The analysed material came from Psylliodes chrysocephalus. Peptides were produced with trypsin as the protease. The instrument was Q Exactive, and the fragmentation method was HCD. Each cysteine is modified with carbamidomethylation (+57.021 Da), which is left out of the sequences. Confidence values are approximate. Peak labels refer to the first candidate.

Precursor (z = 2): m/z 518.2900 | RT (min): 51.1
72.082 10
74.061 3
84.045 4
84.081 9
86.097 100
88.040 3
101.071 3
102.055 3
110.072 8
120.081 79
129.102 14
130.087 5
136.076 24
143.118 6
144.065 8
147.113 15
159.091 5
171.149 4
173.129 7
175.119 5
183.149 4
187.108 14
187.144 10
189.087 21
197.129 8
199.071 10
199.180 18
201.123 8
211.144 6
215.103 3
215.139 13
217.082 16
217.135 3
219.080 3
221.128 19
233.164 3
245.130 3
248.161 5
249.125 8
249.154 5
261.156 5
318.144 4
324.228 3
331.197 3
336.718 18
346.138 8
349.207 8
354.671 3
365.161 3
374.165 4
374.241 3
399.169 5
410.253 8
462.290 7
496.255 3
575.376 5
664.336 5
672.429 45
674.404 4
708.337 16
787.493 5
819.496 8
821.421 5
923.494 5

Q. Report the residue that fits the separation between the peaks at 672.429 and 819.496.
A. Delta = 147.067; match: phenylalanine (F) (residue mass 147.068).

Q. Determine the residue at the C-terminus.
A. Lysine (K).

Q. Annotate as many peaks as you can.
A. immonium L/I (86.097), immonium F (120.081), y6 (672.429), a2 (189.087), int TF-CO (221.128), y6^2+ (336.718), b2 (217.082), y1 (147.113), y1-H2O (129.102), int LT (215.139), int LT-CO (187.144), b2-H2O (199.071), immonium K-NH3 (84.081), y7^2+ (410.253), y3 (349.207), y7 (819.496), b3-H2O (346.138), int TF (249.125), int LT-H2O (197.129), y4 (462.290), int PL (211.144), y2 (248.161), y5 (575.376), y1-NH3 (130.087), int PL-CO (183.149), a1 (88.040), int PLL (324.228), int FP-CO (217.135), int FP (245.130), immonium T (74.061), y3-H2O (331.197)

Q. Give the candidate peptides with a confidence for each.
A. DTFPLLTTK
Certainty: very high

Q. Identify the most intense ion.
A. The peak at m/z 86.097 belongs to immonium L/I, i.e. the immonium ion of leucine or isoleucine.

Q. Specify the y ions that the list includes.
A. y1, y2, y3, y4, y5, y6 and y7.